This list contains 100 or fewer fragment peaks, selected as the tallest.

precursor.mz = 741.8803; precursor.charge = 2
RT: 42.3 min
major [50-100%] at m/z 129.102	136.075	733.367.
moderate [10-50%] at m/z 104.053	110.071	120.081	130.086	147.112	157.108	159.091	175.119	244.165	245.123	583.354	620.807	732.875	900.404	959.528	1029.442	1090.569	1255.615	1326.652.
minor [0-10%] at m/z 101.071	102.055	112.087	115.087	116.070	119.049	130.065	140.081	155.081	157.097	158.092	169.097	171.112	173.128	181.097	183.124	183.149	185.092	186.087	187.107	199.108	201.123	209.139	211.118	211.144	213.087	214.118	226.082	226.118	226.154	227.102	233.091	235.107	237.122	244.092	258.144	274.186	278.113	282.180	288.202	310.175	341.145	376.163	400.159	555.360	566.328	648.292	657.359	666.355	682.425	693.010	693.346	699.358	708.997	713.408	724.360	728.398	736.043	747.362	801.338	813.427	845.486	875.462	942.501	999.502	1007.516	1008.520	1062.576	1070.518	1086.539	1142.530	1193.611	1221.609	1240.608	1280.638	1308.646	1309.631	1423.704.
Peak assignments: y_1 at 175.119, y_6 at 801.338, y_7 at 900.404, y_8 at 1029.442, y_9 at 1142.530, y_10 at 1255.615, y_11 at 1326.652, b_5 at 583.354, b_6 at 682.425, b_7 at 845.486, b_8 at 959.528, b_9 at 1090.569, b_10 at 1221.609, b_11 at 1308.646, y_1-H2O at 157.108, y_1-NH3 at 158.092, y_2-NH3 at 245.123, y_3-NH3 at 376.163, y_11-NH3 at 1309.631, b_2-NH3 at 211.118, b_5-NH3 at 566.328, b_8-NH3 at 942.501, a_5 at 555.360, a_9 at 1062.576, a_10 at 1193.611, a_11 at 1280.638, precursor-H2O 2+ at 732.875, precursor-NH3 2+ at 733.367, internal YN at 278.113, E immonium at 102.055, M immonium at 104.053, R-NH3 immonium at 112.087, Y immonium at 136.075
Leading candidate: RALLEVYNMMSR
Probability: 0.99
Competing matches: none
Formula: C63H107N19O18S2
Calculated monoisotopic mass: 1481.7483 Da
Mass error: -1.5 ppm
Intensity explained: 47%
Backbone bonds with an ion: 11 of 11
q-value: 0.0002
Neutral mass: 1481.746 Da

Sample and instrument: The protease used was trypsin. The mass spectrometer was Q Exactive HF-X.